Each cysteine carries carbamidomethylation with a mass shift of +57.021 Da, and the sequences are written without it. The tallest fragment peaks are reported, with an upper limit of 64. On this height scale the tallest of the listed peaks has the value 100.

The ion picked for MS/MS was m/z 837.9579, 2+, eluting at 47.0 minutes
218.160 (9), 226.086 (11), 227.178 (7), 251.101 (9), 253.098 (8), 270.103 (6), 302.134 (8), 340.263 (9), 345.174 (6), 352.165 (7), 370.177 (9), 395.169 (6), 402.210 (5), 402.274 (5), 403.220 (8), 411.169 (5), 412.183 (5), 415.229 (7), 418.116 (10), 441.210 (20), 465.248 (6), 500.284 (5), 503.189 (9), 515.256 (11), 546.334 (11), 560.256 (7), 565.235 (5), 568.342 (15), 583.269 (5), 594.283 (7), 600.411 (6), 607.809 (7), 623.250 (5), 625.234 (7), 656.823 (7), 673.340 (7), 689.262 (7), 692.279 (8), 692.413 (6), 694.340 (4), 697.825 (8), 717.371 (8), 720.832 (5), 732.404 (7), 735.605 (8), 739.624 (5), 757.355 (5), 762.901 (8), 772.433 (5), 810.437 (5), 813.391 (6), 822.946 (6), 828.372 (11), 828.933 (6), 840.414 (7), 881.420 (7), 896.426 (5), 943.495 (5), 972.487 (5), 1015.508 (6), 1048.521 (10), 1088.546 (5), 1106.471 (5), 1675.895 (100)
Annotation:
b3 402.210
y4 402.274
b8^2 415.229
y11-H2O^2 515.256
y6 546.334
y14^2 717.371
y7 732.404
b7 772.433
precursor-H2O^2 828.933
b9 943.495
y10-H2O 972.487
Leading candidate: KICIIGSGNWGSAIAK
Chance of being right: 90%
Competing matches: none
PTMs: only the fixed ones; Monoisotopic mass: 1673.8923 Da; Precursor error: +5.3 ppm; Measured neutral mass: 1673.901 Da; Order taken from the database: K1-I2, I4-S7, G11-S12, A13-K16

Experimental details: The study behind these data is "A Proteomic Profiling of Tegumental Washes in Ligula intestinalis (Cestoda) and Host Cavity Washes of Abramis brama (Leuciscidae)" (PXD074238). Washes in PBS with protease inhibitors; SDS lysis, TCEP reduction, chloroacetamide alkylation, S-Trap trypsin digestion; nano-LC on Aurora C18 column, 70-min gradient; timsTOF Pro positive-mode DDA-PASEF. Recorded for this sample: extract: PBS wash with protease inhibitors. The digest was prepared with trypsin. The measurements were made on timsTOF Pro.